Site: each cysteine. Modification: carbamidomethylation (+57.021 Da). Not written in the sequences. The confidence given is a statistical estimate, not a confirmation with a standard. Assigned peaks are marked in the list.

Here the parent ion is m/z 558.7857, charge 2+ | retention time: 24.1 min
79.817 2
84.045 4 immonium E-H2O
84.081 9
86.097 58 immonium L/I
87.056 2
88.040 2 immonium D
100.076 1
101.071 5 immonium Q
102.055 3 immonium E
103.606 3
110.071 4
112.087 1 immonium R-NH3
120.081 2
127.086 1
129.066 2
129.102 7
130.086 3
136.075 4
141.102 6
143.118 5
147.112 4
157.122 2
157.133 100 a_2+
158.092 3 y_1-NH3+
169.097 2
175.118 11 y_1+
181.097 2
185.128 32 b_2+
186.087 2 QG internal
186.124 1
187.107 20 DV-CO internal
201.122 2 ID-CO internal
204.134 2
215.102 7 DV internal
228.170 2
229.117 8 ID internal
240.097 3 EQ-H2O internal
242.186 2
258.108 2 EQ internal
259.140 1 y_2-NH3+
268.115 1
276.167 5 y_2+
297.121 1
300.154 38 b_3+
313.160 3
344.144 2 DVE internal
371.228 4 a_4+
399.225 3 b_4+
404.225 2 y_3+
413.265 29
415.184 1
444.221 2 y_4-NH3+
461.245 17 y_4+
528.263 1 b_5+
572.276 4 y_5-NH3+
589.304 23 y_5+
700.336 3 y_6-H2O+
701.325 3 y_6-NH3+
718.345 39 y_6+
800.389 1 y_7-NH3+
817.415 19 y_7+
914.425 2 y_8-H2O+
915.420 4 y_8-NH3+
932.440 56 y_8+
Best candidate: AIDVEQGQTR, probability 99%
Modifications: none | Formula: C45H77N15O18 | Calculated mass: 1115.5571 Da | Intensity explained: 83% | Bond coverage: 8 of 9 | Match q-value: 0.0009

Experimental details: The protease used was trypsin. Fragmentation type: HCD.